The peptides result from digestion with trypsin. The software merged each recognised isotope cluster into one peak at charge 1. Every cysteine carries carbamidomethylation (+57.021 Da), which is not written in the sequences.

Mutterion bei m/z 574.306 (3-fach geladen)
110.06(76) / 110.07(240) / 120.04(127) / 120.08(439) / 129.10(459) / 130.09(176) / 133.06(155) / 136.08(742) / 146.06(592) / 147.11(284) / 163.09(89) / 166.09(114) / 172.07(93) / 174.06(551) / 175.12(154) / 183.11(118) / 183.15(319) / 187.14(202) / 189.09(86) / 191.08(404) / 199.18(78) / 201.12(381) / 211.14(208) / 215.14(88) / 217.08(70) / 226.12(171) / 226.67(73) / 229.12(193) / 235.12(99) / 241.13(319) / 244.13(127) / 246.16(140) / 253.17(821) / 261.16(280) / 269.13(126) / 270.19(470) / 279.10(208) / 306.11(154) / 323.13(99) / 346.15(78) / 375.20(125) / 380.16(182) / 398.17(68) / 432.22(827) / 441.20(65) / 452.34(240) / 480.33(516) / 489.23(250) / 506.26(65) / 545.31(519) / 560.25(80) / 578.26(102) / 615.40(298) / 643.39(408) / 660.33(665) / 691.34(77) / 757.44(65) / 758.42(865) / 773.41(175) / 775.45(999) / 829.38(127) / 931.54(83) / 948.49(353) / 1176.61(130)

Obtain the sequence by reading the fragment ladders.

For precursor m/z 574.306 and charge 3+: neutral mass 1719.896 Da.

Here is the y series, read from the C-terminus and starting from water plus a proton (19.018):
y1 147.11: +128.09 = K
y2 261.16: +114.05 = N
y3 375.20: +114.04 = N
y4 432.22: +57.02 = G
y5 545.31: +113.09 = L/I
y6 660.33: +115.02 = D
y7 773.41: +113.08 = L/I
Between the last y ion and the whole peptide (MH+): 947.49 = a gap that this step does not resolve

b series from the N-terminal end, starting value H+ (1.007):
b2 270.19: +269.18 = a gap that fits L/I + R (order open)
b4 480.33: +210.14 = a gap that fits L/I + P (order open)
b5 643.39: +163.06 = Y
b6 758.42: +115.03 = D
b7 948.49: +190.07 = W(+3.99)
b9 1176.61: +228.12 = a gap that fits D + L/I, or E + V (order open)

Reading, N- to C-terminus: [269.18][210.14]YDW[+3.9949]LDLGNNK (unresolved stretches are given as masses). I and L are not distinguished.

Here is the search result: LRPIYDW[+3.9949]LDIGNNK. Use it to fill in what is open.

The gap of 269.18 is LR, calculated 269.185.
The gap of 210.14 is PI, calculated 210.137.
Whole peptide: calculated 1719.894 Da, measured 1719.896.

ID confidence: 0.90
Ion assignments: y1-H2O at 129.10, y1-NH3 at 130.09, immonium Y at 136.08, y1 at 147.11, int GN at 172.07, b3-H2O++ at 175.12, int PI-CO at 183.15, int LD-CO at 201.12, int PI at 211.14, int LD at 229.12, y2-NH3 at 244.13, b2-NH3 at 253.17, y2 at 261.16, b2 at 270.19, int YD at 279.10, int DW[+3.9949] at 306.11, y3 at 375.20, y4 at 432.22, a4 at 452.34, b4 at 480.33, int PIYD at 489.23, y5 at 545.31, a5 at 615.40, b5 at 643.39, y6 at 660.33, b6 at 758.42, y7 at 773.41, b7 at 948.49, b9 at 1176.61